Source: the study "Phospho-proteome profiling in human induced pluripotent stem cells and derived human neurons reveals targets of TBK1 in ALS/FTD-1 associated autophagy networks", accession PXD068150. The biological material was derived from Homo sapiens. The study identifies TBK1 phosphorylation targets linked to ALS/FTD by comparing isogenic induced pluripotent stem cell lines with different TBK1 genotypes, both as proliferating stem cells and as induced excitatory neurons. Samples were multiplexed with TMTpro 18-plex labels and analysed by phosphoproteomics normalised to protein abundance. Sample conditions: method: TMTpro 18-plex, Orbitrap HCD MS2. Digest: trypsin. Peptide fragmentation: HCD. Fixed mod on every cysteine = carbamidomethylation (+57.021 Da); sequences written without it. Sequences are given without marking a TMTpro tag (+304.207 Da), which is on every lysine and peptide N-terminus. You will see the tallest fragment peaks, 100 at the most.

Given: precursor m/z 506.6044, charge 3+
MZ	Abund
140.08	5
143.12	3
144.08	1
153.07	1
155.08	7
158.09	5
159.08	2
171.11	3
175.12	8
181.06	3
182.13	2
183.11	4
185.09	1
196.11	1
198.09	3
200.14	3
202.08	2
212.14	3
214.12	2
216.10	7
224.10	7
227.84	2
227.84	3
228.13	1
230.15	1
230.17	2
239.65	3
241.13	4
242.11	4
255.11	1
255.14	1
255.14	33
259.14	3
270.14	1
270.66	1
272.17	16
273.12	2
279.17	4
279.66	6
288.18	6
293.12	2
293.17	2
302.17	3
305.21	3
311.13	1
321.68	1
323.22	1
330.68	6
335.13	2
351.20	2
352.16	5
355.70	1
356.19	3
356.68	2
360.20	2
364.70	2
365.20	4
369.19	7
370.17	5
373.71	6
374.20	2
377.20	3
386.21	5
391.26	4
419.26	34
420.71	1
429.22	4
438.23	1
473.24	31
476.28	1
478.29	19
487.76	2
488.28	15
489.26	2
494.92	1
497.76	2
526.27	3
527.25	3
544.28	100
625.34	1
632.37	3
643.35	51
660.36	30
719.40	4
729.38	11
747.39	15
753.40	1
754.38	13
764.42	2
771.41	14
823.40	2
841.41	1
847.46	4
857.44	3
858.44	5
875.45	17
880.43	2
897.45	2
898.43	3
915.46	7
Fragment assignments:
y5	544.28
y6	643.35
b1	419.26
y2-NH3	255.14
y4	473.24
b4	660.36
a2	478.29
b6	875.45
y2	272.17
b2-H2O	488.28
b5	747.39
y7	771.41
y7-NH3	754.38
b5-H2O	729.38
y1	175.12
y3-NH3	369.19
y9	915.46
SQ internal	216.10
PG internal	155.08
SPG-H2O internal	224.10
y1-NH3	158.09
y3	386.21
y8	858.44
PGSQ internal	370.17
a5	719.40
a1	391.26
SPG internal	242.11
a6	847.46
y7-H2O^2	377.20
cleaved tag	305.21
y5-H2O	526.27
y5-NH3	527.25
b6-H2O	857.44
y9-NH3	898.43
QV-CO internal	200.14
SQ-H2O internal	198.09
a4	632.37
VA internal	171.11
VA-CO internal	143.12
GSQ internal	273.12
AS internal	159.08
SN internal	202.08
b2-NH3	489.26
y9-H2O	897.45
y10-H2O^2	497.76
y8-NH3	841.41
QV internal	228.13
y6-H2O	625.34
GSQ-H2O internal	255.11
SP internal	185.09
y7-H2O	753.40
Candidate peptides: {"NSPGSQVASNPR": "99%"}
Theoretical neutral mass: 1516.7919 Da
Precursor mass error: -0.3 ppm
Share of listed intensity explained: 81%
Bonds covered: 10 of 11
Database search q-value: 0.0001